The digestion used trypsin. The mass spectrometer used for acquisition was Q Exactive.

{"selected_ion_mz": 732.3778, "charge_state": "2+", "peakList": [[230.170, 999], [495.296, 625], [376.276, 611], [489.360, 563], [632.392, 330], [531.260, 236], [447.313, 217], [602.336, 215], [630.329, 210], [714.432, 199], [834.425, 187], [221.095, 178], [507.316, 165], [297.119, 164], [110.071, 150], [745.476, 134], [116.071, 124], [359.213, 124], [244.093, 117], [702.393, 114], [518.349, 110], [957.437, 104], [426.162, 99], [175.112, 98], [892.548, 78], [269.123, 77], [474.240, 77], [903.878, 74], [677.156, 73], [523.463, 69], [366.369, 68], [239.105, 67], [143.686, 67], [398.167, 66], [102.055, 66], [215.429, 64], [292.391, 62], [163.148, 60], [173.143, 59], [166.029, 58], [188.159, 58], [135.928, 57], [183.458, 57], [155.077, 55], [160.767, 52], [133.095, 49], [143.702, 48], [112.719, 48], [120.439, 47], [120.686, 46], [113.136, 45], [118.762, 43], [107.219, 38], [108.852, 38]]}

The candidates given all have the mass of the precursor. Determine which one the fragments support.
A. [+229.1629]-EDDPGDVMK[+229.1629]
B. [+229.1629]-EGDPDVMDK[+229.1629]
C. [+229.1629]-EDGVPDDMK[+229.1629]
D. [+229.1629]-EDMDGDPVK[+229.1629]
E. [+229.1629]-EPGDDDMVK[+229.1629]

It is C, [+229.1629]-EDGVPDDMK[+229.1629]. Looking at matched b and y ions, we get 5 for A, 3 for B, 8 for C, 3 for D and 2 for E.

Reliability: near certain, 99%
Ions assigned:
- 102.06: imm. E
- 230.17: intact tag
- 359.21: b1
- 376.28: y1
- 474.24: b2
- 507.32: y2
- 531.26: b3
- 602.34: a4
- 630.33: b4
- 834.43: y5
- 957.44: b7